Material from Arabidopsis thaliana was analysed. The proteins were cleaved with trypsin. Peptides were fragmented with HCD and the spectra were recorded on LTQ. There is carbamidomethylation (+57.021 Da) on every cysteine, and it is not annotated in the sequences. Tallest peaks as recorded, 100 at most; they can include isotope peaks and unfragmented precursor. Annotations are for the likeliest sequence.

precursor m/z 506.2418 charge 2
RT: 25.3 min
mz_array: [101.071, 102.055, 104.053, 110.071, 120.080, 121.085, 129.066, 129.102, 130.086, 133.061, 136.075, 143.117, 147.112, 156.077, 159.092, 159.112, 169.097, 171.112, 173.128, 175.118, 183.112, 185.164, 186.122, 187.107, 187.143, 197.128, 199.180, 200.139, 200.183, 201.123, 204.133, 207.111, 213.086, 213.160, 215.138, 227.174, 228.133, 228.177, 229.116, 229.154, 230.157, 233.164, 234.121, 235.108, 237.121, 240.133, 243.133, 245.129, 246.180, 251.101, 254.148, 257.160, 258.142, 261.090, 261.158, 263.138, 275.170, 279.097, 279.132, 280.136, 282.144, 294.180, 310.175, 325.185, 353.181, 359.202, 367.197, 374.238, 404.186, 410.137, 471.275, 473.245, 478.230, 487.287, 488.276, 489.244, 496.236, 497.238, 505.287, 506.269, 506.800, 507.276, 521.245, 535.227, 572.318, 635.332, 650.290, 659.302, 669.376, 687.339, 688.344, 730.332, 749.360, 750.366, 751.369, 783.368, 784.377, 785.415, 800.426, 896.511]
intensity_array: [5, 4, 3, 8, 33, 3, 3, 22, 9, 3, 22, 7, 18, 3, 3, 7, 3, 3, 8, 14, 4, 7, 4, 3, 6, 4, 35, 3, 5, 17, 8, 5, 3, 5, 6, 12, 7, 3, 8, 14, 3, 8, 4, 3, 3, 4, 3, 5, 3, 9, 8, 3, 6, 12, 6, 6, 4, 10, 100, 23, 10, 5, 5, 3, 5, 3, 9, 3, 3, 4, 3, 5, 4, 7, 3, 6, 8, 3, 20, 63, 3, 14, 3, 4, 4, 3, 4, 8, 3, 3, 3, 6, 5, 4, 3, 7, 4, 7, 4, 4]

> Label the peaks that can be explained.
mz,ion
147.112,y_1
204.133,y_2
367.197,y_3
496.236,y_4
659.302,y_5
730.332,y_6
282.144,b_3
353.181,b_4
129.102,y_1-H2O
130.086,y_1-NH3
186.122,y_2-H2O
187.107,y_2-NH3
478.230,y_4-H2O
254.148,a_3
325.185,a_4
101.071,Imm-Q
102.055,Imm-E
136.075,Imm-Y
497.238,y_4 M+1

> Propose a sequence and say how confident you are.
(-17.03)-QGIAYEYGK (prob. 99%)

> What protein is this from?
Trifunctional UDP-glucose 4,6-dehydratase/UDP-4-keto-6-deoxy-D-glucose 3,5-epimerase/UDP-4-keto-L-rhamnose-reductase RHM1 (RHM1, Q9SYM5), residues 407 to 415.

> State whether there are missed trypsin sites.
No, none.

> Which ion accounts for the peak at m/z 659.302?
m/z 659.302 is assigned as y_5, that is, the last 5 residues (YEYGK), charge 1+.